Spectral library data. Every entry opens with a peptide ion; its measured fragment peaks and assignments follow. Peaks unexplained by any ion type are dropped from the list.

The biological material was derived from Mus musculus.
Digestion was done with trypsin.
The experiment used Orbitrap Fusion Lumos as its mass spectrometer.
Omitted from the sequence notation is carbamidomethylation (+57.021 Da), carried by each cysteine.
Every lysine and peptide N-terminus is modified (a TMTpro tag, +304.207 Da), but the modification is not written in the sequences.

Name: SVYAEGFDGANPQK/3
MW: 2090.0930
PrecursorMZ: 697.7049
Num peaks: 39
120.080 38 F immonium
136.075 17 Y immonium
145.060 3 int. DG-CO
173.055 5 int. DG
177.102 12 int. GF-CO
198.123 3 int. PQ-CO
201.087 6 int. AE
205.097 5 int. GF
226.118 12 int. PQ
235.107 2 int. YA
244.092 5 int. DGA
258.108 4 int. AEG
263.100 5 int. FD
305.214 26 intact tag
320.124 12 int. GFD
364.251 3 a_1+
392.246 28 b_1+
449.166 3 int. EGFD
451.319 70 y_1+
463.320 9 a_2+
473.304 7 b_2-H2O+
491.314 42 b_2+
561.367 8 y_2-H2O+
562.351 25 y_2-NH3+
579.378 29 y_2+
626.383 11 a_3+
654.377 73 b_3+
659.404 11 y_3-NH3+
676.430 100 y_3+
725.414 64 b_4+
790.474 6 y_4+
826.462 7 a_5+
854.456 38 b_5+
893.467 4 b_6-H2O+
911.478 50 b_6+
1030.550 4 a_7+
1058.546 5 b_7+
1173.572 7 b_8+
1230.594 6 b_9+
Certainty: 99%

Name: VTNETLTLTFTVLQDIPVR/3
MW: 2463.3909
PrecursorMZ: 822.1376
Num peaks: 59
120.080 10 F immonium
158.092 2 y_1-NH3+
169.133 6 int. PV-CO
173.128 2 int. TV-CO
175.119 19 y_1+
187.144 11 int. TL-CO
197.128 10 int. PV
201.123 4 int. TV
211.144 2 int. IP
215.139 10 int. TL
216.098 2 int. TN
221.128 6 int. TF-CO
231.112 4 int. TF-H2O
242.149 3 int. LQ
244.092 6 int. NE
249.123 5 int. TF
257.160 3 y_2-NH3+
274.187 2 y_2+
298.176 18 int. TLT-H2O
305.214 7 intact tag
316.186 4 int. TLT
332.160 8 int. TFT-H2O
350.170 3 int. TFT
353.228 2 y_3-H2O+
354.213 18 y_3-NH3+
357.176 10 int. LQD
371.240 49 y_3+
376.287 4 a_1+
404.282 28 b_1+
456.245 2 int. VLQD
467.297 3 y_4-NH3+
484.324 66 y_4+
487.319 4 b_2-H2O+
582.324 2 y_5-NH3+
599.350 15 y_5+
619.372 27 b_3+
710.382 4 y_6-NH3+
720.420 7 a_4+
727.408 23 y_6+
748.414 100 b_4+
831.451 56 b_5-H2O+
840.492 37 y_7+
849.462 74 b_5+
934.550 4 a_6+
939.560 21 y_8+
944.535 20 b_6-H2O+
962.545 28 b_6+
1040.607 34 y_9+
1045.583 52 b_7-H2O+
1063.593 38 b_7+
1158.666 12 b_8-H2O+
1176.674 3 b_8+
1187.674 29 y_10+
1259.713 8 b_9-H2O+
1270.710 4 y_11-H2O+
1277.725 8 b_9+
1288.721 33 y_11+
1485.838 2 y_13-NH3+
1502.851 8 y_13+
Certainty: 99%

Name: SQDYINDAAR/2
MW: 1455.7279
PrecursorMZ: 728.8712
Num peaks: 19
112.087 5 R-NH3 immonium
136.075 15 Y immonium
158.092 17 y_1-NH3+
175.118 54 y_1+
229.129 9 y_2-NH3+
246.155 5 y_2+
300.166 7 y_3-NH3+
301.114 8 int. NDA
305.214 19 intact tag
317.193 100 y_3+
343.161 5 int. IND
392.245 8 b_1+
432.220 5 y_4+
635.332 17 b_3+
798.394 10 b_4+
799.395 10 b_4+ isotope
800.398 10 b_4+ 2nd isotope
822.409 19 y_7+
937.444 6 y_8+
Certainty: 99%

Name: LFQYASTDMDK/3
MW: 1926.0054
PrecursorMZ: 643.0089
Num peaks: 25
120.081 15 F immonium
136.075 50 Y immonium
199.071 3 int. TD-H2O
217.082 6 int. TD
276.134 5 int. FQ
286.103 6 int. STD-H2O
304.114 3 int. STD
305.214 19 intact tag
390.303 9 a_1+
418.298 48 b_1+
451.320 78 y_1+
537.372 4 a_2+
548.337 3 y_2-H2O+
565.367 48 b_2+
566.346 32 y_2+
665.431 10 a_3+
693.425 100 b_3+
697.387 20 y_3+
812.414 13 y_4+
828.493 7 a_4+
856.488 26 b_4+
913.460 4 y_5+
927.525 9 b_5+
996.545 3 b_6-H2O+
1000.493 6 y_6+
Certainty: 99%

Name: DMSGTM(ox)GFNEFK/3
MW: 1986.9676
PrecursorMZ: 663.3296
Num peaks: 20
120.080 29 F immonium
305.214 36 intact tag
420.241 15 b_1+
451.320 100 y_1+
551.282 17 b_2+
598.389 29 y_2+
638.314 14 b_3+
695.336 18 b_4+
709.420 5 y_3-H2O+
727.431 8 y_3+
768.389 7 a_5+
778.373 35 b_5-H2O+
796.383 18 b_5+
824.449 3 y_4-NH3+
841.473 7 y_4+
879.420 3 b_6-CH4SO+
925.408 5 b_6-H2O+
936.442 14 b_7-CH4SO+
943.419 2 b_6+
1000.442 6 b_7+
Certainty: 99%